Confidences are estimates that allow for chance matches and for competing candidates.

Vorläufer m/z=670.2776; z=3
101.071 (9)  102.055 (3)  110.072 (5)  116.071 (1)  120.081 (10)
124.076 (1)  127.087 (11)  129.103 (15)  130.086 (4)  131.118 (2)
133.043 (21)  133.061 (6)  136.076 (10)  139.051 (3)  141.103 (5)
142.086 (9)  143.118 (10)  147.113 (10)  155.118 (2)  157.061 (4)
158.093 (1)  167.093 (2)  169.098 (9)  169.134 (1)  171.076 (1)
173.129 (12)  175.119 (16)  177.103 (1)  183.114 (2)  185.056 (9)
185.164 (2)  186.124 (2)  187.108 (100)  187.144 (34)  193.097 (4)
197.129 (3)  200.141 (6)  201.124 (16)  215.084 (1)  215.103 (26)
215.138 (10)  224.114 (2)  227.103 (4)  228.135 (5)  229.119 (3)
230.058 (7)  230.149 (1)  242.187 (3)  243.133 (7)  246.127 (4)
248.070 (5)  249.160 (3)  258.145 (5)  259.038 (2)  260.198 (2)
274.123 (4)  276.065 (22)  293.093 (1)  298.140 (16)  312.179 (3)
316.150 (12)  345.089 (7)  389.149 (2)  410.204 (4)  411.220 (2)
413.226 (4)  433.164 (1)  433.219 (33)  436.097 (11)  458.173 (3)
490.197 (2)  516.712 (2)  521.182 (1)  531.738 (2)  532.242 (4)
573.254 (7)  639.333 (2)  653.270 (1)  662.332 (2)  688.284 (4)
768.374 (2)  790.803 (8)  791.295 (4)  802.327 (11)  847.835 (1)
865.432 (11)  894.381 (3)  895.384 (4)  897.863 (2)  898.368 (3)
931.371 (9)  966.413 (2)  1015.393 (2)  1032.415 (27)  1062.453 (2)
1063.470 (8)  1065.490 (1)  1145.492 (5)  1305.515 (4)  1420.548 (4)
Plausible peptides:
1. DVTLC(cam)DC(cam)ITENDC(cam)THR | 99%
Modified residues: carbamidomethylation on C5, carbamidomethylation on C7 and carbamidomethylation on C13 | Chemical formula: C77H125N25O32S3 | Monoisotopic mass: 2007.8085 Da | Backbone bonds with an ion: 14 of 15 | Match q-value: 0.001 | Protein: Desmocollin-2 (DSC2, Q02487)
Fragment annotation: immonium E at 102.055; immonium H at 110.072; immonium C(cam) at 133.043; y1-NH3 at 158.093; y1 at 175.119; a2 at 187.108; b2 at 215.103; b3-H2O at 298.140; y2 at 312.179; b3 at 316.150; internal LC(cam)D at 389.149; b4-H2O at 411.220; y3 at 413.226; internal C(cam)DC(cam) at 436.097; internal TLC(cam)D at 490.197; y8²⁺ at 516.712; y4 at 573.254; y10²⁺ at 653.270; y5 at 688.284; y12²⁺ at 790.803; y6 at 802.327; y14²⁺ at 897.863; y14²⁺ isotope at 898.368; y7 at 931.371; y8-NH3 at 1015.393; y8 at 1032.415; y9 at 1145.492; y11 at 1420.548

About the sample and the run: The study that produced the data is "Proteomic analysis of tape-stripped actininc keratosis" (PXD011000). Sample organism: Homo sapiens. Sample details: material: skin stratum corneum (tape strip); clinical group: actinic keratosis lesion. Peptides were generated by digestion with trypsin. Mass spectrometer: Q Exactive. Fragmentation method: HCD.